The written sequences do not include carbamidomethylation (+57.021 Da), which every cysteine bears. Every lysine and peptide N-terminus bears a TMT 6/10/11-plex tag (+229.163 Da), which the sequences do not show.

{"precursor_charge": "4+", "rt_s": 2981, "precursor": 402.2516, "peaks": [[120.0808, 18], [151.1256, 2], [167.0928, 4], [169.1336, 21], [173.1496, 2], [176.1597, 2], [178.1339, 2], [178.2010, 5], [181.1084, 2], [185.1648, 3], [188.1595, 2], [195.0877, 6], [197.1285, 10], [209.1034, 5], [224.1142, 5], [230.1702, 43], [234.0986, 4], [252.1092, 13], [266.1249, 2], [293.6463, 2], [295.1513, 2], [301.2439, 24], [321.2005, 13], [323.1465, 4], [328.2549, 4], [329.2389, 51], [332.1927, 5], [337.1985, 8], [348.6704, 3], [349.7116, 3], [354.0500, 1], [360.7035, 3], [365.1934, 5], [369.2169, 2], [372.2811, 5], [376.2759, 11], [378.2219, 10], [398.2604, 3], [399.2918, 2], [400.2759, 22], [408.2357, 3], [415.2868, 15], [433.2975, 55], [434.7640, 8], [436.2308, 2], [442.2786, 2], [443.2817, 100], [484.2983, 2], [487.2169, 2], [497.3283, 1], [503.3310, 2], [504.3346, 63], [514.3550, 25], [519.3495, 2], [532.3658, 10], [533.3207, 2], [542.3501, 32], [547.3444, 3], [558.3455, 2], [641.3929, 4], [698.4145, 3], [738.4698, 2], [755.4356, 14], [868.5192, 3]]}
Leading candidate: VNVPVIGGHAGK
How sure: very strong, 99%
Competing matches: none in contention
Modified residues: only the fixed ones
Mass error: +0.3 ppm
Share of listed intensity explained: 80%
Backbone bonds with an ion: 11 of 11
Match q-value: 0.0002
Fragment ions:
167.0928 → internal-GH-CO
169.1336 → internal-VP-CO
181.1084 → internal-HA-CO
195.0877 → internal-GH
197.1285 → internal-VP
209.1034 → internal-HA
230.1702 → cleaved tag
252.1092 → internal-GGH
266.1249 → internal-GHA
301.2439 → a1+
321.2005 → y4++
323.1465 → internal-GGHA
329.2389 → b1+
349.7116 → y5++
365.1934 → internal-IGGH
376.2759 → y1+
378.2219 → y6++
415.2868 → a2+
433.2975 → y2+
434.7640 → y7++
443.2817 → b2+
484.2983 → y8++
504.3346 → y3+
514.3550 → a3+
542.3501 → b3+
641.3929 → y4+
698.4145 → y5+
738.4698 → b5+
755.4356 → y6+
868.5192 → y7+

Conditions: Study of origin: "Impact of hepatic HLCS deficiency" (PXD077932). The specimen is from Mus musculus. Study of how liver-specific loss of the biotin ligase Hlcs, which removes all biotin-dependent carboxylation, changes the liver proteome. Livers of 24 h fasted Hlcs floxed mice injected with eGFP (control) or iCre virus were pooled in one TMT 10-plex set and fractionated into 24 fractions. Sample conditions: run type: fraction series; material: liver; genotype: Hlcs floxed; time: 24 h fasted; tmt mix: eGFP-injected control and iCre-injected Hlcs liver knockout; fraction: 11. Proteins were digested with trypsin. Acquired on Orbitrap Fusion Lumos with HCD.